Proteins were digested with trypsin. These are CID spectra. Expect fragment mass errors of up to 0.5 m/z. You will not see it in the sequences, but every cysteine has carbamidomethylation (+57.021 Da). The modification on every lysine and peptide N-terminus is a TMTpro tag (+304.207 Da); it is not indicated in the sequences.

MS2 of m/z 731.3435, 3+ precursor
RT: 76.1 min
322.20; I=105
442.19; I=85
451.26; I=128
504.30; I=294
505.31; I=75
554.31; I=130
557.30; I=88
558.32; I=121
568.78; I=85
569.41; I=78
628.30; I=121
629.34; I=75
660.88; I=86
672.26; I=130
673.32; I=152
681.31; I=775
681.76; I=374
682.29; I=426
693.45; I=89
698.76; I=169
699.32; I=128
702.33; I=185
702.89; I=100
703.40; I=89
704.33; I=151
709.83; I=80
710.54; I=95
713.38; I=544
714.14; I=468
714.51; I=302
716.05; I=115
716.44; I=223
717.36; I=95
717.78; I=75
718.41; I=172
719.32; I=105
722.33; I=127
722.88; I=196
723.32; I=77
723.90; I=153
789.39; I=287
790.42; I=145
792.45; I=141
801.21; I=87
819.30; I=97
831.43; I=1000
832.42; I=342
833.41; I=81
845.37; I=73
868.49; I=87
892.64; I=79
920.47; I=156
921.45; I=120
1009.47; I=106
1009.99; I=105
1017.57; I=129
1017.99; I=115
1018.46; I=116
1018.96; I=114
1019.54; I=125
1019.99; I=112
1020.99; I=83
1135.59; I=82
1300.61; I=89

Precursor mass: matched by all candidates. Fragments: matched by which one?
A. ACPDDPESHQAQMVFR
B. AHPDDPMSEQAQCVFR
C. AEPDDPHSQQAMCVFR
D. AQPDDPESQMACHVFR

Choice D (AQPDDPESQMACHVFR). For the b and y ions, the match counts are 3 for A, 4 for B, 6 for C and 11 for D.

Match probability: 0.99
Peaks accounted for:
831.43	b5
681.31	y11²⁺
832.42	b5 iso1
504.30	b2
789.39	y6
716.44	b4
702.33	b10²⁺
718.41	y5
920.47	y7
790.42	y6 iso1
558.32	y4
1009.47	b15²⁺
322.20	y2
719.32	y5 iso1
717.36	b4 iso1
693.45	b10-H2O²⁺
1135.59	y9
505.31	b2 iso1